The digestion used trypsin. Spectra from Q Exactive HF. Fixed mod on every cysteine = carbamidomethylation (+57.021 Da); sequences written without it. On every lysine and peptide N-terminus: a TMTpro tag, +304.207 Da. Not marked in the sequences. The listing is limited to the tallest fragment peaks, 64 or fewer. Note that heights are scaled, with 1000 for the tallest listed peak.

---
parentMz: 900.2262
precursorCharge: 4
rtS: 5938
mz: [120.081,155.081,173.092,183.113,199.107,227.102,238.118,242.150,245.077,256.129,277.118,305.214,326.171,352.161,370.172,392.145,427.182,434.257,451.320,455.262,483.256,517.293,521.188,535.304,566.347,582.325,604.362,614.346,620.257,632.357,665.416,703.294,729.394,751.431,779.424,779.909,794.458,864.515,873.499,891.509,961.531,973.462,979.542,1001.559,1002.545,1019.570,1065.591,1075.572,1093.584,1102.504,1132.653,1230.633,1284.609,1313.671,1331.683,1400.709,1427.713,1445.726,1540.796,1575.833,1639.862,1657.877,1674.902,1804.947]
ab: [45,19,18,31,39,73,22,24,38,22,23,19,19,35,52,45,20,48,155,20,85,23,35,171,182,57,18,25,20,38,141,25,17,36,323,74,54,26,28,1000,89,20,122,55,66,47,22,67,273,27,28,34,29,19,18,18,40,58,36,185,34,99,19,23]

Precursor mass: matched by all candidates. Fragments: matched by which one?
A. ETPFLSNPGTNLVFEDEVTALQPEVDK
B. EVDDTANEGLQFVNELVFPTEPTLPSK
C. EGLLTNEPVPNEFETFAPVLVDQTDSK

Which one? A, ETPFLSNPGTNLVFEDEVTALQPEVDK. A count of matched b and y ions gives 15 for A, 2 for B and 3 for C.

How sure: 99%
Ion assignments: imm F (120.08), internal PG (155.08), internal TA (173.09), internal TP (199.11), internal PE (227.10), internal PGT-H2O (238.12), internal LQ (242.15), internal ED (245.08), internal PGT (256.13), internal FE (277.12), intact tag (305.21), internal PEV (326.17), internal NPGT (370.17), internal FED (392.15), b1 (434.26), y1 (451.32), internal PGTNL (483.26), b2-H2O (517.29), internal FEDE (521.19), b2 (535.30), y2 (566.35), internal PGTNLV (582.33), a3 (604.36), b3-H2O (614.35), b3 (632.36), y3 (665.42), a4 (751.43), b4 (779.42), y4 (794.46), y5-H2O (873.50), y5 (891.51), b6-H2O (961.53), b6 (979.54), y6-H2O (1001.56), y6-NH3 (1002.55), y6 (1019.57), a7 (1065.59), b7-H2O (1075.57), b7 (1093.58), y7 (1132.65), b9-NH3 (1230.63), b10-NH3 (1331.68), b11-NH3 (1445.73), b12 (1575.83), b13-NH3 (1657.88), b13 (1674.90), b14-NH3 (1804.95)